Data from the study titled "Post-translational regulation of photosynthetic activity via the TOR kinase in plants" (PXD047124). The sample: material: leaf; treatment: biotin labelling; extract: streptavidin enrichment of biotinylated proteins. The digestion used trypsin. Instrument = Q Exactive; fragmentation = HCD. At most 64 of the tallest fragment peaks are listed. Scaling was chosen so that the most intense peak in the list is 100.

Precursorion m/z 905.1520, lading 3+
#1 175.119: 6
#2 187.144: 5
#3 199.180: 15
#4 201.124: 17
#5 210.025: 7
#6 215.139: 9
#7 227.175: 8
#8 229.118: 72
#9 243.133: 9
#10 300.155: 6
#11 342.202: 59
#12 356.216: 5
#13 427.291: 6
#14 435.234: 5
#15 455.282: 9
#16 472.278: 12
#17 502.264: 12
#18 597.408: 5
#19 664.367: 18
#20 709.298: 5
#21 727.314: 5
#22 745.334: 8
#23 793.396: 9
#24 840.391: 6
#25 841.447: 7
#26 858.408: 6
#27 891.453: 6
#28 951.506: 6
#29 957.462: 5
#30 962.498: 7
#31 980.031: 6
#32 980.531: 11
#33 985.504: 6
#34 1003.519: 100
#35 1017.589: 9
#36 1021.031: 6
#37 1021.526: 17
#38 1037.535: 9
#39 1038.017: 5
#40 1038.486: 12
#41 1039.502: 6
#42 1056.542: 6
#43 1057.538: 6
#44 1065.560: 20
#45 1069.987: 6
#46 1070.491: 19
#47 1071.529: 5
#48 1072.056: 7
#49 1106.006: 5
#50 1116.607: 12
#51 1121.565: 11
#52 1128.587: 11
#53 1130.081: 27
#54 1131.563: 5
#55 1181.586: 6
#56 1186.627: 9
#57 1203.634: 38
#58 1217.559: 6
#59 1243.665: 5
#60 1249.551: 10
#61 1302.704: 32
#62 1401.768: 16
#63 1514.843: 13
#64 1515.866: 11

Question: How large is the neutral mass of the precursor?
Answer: Neutral mass: 2712.434 Da; formula: (m/z − 1.00728) × 3.

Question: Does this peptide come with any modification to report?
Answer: None to report.

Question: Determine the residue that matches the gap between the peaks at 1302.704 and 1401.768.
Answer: The spacing comes out at 99.064. That corresponds to valine (V), residue mass 99.068.

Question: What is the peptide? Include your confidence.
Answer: VELIEGNGGSGSVLVVSLPGNAPYKEK
Confidence in the match: very high, 99%

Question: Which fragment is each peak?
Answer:
  199.180 internal LI-CO
  201.124 a2
  215.139 internal EL-CO
  227.175 internal LI
  229.118 b2
  243.133 internal EL
  300.155 internal IEG
  342.202 b3
  356.216 internal ELI
  427.291 a4
  455.282 b4
  502.264 y9^2
  664.367 y5
  980.031 y20^2
  980.531 y20^2+i
  985.504 y9-H2O
  1003.519 y9
  1065.560 y22^2
  1116.607 y10
  1121.565 y23-NH3^2
  1130.081 y23^2
  1181.586 b13-H2O
  1186.627 y24^2
  1203.634 y11
  1302.704 y12
  1401.768 y13
  1514.843 y14

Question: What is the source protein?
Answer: S-norcoclaurine synthase-like (LOC104218203, A0A1U7VX23, Nicotiana sylvestris), residues 42 to 68.

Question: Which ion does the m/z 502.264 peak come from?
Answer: The peak at m/z 502.264 comes from y9^2, that is, the last 9 residues (PGNAPYKEK), charge 2+.